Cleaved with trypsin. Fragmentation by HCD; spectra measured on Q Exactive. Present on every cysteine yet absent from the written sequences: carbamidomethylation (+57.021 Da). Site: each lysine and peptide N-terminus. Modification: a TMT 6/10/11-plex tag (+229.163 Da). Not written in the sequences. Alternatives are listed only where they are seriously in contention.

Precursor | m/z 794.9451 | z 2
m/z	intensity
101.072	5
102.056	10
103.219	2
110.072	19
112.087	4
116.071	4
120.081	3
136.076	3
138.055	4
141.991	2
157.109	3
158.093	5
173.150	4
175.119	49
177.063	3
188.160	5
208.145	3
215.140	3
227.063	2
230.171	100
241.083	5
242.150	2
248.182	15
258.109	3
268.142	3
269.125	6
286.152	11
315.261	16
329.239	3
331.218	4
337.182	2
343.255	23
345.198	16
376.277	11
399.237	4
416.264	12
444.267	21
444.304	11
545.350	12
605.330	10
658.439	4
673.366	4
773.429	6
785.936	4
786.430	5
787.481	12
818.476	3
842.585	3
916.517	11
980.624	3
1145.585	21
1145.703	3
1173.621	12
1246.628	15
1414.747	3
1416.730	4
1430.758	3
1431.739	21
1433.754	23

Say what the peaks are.
Q immonium: 101.072
E immonium: 102.056
R-NH3 immonium: 112.087
y1-H2O+: 157.109
y1-NH3+: 158.093
y1+: 175.119
TL internal: 215.140
intact tag: 230.171
IQ internal: 242.150
EQ internal: 258.109
y2-NH3+: 286.152
a1+: 315.261
y5++: 337.182
b1+: 343.255
y3-NH3+: 399.237
y3+: 416.264
b2+: 444.304
b3+: 545.350
b4+: 658.439
y5+: 673.366
prec-H2O++: 785.936
prec-NH3++: 786.430
b5+: 787.481
b6+: 916.517
y9+: 1145.585
b8+: 1173.621
y10+: 1246.628
b10+: 1414.747

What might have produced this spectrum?
LTTLEEQEIQR
Confidence: very strong

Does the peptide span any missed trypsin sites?
None.

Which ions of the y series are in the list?
y1, y3, y5, y9 and y10.

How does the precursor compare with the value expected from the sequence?
The computed m/z is 794.9408; the error is therefore +5.4 ppm.

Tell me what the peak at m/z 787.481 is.
m/z 787.481 corresponds to b5+, i.e. the first 5 residues (LTTLE), charge 1+.